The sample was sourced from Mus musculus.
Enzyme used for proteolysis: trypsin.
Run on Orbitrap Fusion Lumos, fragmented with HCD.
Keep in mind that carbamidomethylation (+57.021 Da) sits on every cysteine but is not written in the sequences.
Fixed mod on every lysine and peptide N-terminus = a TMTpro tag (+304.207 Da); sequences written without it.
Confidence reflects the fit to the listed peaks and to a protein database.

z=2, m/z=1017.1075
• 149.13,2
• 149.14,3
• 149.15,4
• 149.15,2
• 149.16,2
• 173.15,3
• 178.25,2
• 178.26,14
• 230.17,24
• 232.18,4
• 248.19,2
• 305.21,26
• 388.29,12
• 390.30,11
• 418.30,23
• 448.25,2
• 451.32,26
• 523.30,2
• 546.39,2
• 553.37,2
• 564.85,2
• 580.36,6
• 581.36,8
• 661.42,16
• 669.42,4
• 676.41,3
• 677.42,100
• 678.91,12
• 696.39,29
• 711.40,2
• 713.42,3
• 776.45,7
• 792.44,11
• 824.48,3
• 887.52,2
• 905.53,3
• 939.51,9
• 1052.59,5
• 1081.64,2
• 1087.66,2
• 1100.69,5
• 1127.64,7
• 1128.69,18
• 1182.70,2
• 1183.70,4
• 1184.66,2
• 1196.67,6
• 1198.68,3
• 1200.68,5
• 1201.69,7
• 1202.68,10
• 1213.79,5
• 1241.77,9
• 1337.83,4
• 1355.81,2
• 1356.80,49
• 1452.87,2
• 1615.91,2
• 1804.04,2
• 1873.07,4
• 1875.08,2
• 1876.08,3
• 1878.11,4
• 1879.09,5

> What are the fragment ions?
whole tag at 305.21 | a1 at 390.30 | b1 at 418.30 | y1 at 451.32 | KI internal at 546.39 | a2 at 553.37 | b4++ at 564.85 | y2 at 580.36 | b2 at 581.36 | DKI internal at 661.42 | y6++ at 669.42 | y3 at 677.42 | b6++ at 678.91 | b3 at 696.39 | YDK internal at 711.40 | DKID internal at 776.45 | y4 at 792.44 | YDKI internal at 824.48 | y5-H2O at 887.52 | y5 at 905.53 | a4 at 1100.69 | b4 at 1128.69 | a5 at 1213.79 | b5 at 1241.77 | y6 at 1337.83 | b6 at 1356.80 | y7 at 1452.87 | y8 at 1615.91

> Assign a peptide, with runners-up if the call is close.
LYDKIDPEK, 99%